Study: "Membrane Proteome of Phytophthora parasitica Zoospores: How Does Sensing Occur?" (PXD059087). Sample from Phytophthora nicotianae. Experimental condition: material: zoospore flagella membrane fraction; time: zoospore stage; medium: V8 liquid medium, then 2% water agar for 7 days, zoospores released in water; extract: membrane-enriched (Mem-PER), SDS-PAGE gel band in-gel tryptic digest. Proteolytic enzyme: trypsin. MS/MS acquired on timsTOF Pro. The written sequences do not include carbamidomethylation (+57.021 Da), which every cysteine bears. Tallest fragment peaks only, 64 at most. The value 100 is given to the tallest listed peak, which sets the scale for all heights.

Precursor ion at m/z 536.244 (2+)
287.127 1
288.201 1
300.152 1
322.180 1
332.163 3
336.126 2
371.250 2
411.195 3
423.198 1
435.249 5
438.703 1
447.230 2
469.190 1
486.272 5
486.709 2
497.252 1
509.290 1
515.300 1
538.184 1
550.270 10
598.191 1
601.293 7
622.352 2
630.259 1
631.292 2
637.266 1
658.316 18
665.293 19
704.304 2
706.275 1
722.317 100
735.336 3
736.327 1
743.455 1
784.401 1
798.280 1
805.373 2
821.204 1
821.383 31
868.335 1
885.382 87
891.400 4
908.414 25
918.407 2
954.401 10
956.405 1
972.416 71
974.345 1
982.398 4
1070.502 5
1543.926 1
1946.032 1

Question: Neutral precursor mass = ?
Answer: By the relation M = (m/z − 1.00728) × 2, M is 1070.473 Da.

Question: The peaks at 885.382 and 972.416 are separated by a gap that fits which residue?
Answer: A difference of 87.034 is observed; it matches serine (S), residue mass 87.032.

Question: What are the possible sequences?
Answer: VSYGDDM(+15.99)LR (prob. 0.99)

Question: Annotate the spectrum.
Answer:
| m/z | ion |
|---|---|
| 722.317 | y6 |
| 885.382 | y7 |
| 972.416 | y8 |
| 821.383 | y7-CH4SO |
| 908.414 | y8-CH4SO |
| 665.293 | y5 |
| 658.316 | y6-CH4SO |
| 550.270 | y4 |
| 954.401 | y8-H2O |
| 601.293 | y5-CH4SO |
| 486.272 | y4-CH4SO |
| 332.163 | b3-H2O |
| 704.304 | y6-H2O |
| 486.709 | y8(2+) |
| 322.180 | a3 |
| 288.201 | y2 |